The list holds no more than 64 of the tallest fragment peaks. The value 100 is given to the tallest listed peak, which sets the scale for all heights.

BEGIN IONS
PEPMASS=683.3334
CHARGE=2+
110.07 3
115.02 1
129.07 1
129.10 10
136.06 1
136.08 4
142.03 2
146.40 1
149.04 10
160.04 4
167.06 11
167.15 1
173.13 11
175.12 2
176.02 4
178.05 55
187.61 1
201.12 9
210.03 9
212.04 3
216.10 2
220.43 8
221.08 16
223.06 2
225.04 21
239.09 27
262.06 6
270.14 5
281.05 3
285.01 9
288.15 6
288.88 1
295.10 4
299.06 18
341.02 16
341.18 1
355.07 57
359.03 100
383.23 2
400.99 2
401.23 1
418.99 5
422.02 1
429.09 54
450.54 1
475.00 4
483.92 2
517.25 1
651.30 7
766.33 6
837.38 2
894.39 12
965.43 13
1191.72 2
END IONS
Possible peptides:
* SLSIAGAN[Deamidated]GSSASSR (0.90)
Molecular formula: C53H92N18O24
Error: -0.7 ppm
Bond coverage: 7 of 14
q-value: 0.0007
Measured neutral mass: 1364.652 Da
Order not shown by the fragments: S1-L2, G6-A7, G9-S14
Peaks accounted for: [(173.13, "a2"), (175.12, "y1"), (201.12, "b2"), (270.14, "b3-H2O"), (288.15, "b3"), (383.23, "b4-H2O"), (401.23, "b4"), (651.30, "y7"), (766.33, "y8"), (894.39, "y10"), (965.43, "y11")]

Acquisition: Digestion of the proteins employed trypsin. The peptides were measured on Orbitrap Fusion. Fragment m/z values are singly charged equivalents where a charge could be assigned, and as recorded otherwise.